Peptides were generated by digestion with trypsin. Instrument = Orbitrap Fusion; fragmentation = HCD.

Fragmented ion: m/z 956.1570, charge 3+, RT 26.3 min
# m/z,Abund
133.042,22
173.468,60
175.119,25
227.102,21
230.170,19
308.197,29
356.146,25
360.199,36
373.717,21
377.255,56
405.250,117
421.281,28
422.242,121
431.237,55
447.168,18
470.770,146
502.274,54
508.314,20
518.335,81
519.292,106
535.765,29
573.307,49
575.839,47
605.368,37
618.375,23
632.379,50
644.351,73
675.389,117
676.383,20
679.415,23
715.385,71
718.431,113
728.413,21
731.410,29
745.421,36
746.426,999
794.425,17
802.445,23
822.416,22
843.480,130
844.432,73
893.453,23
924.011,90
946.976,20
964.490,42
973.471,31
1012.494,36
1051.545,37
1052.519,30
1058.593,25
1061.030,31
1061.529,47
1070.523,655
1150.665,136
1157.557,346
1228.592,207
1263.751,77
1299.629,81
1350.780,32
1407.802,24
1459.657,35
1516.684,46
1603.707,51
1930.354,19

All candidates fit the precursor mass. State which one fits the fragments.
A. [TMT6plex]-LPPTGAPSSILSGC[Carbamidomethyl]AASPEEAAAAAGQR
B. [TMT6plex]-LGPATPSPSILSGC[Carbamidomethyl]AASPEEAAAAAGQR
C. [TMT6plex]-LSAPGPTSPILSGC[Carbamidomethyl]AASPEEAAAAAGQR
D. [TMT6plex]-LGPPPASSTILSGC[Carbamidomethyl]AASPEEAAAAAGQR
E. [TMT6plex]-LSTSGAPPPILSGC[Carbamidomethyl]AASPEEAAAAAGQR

Choose E, [TMT6plex]-LSTSGAPPPILSGC[Carbamidomethyl]AASPEEAAAAAGQR. How many b and y ions does each candidate match? 21 for A, 21 for B, 21 for C, 21 for D and 26 for E.

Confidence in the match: 99%
Matched peaks:
Imm-C(cam) 133.042
y1 175.119
int PE 227.102
tag ion 230.170
int PPI 308.197
int PEE 356.146
y3 360.199
int PPPI 405.250
int PPIL 421.281
y4 431.237
y5 502.274
int PPILS 508.314
int PPPIL 518.335
y11(2+) 535.765
y6 573.307
int PPPILS 605.368
y7 644.351
b5 675.389
y8 715.385
a6 718.431
b6-18 728.413
b6 746.426
b7 843.480
y9 844.432
y10 973.471
y21(2+) 1012.494
y11-18 1052.519
y22(2+) 1061.030
y22(2+) M+1 1061.529
y11 1070.523
b10 1150.665
y12 1157.557
y13 1228.592
b11 1263.751
y14 1299.629
b12 1350.780
b13 1407.802
y15 1459.657
y16 1516.684
y17 1603.707